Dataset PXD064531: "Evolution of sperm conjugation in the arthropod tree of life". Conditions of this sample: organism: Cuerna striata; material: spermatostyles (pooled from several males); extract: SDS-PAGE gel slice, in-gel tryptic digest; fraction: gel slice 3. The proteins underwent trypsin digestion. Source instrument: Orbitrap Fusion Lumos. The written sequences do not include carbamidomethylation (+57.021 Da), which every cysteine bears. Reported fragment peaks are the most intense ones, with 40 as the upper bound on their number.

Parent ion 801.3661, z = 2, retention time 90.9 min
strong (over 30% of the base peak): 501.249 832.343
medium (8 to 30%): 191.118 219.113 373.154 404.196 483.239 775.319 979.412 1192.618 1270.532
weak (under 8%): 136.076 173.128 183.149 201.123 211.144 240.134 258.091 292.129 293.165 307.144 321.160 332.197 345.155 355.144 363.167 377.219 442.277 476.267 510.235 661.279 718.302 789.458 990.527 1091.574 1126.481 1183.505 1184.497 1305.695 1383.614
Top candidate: AFLSGFFGGGCPPCK [almost certain]
Mods: only the fixed ones | Elemental formula: C73H104N18O19S2 | Intensity explained: 78% | Bond coverage: 12 of 14 | Neutral mass: 1600.718 Da
Peak annotations:
y(2)+	307.14
y(3)+	404.20
y(4)+	501.25
y(5)+	661.28
y(6)+	718.30
y(7)+	775.32
y(8)+	832.34
y(9)+	979.41
y(10)+	1126.48
y(11)+	1183.51
y(12)+	1270.53
y(13)+	1383.61
b(2)+	219.11
b(3)+	332.20
y(4)-H2O+	483.24
a(2)+	191.12
internal-LS-CO	173.13
internal-LS	201.12
internal-CP	258.09
internal-SGF	292.13
internal-CPP	355.14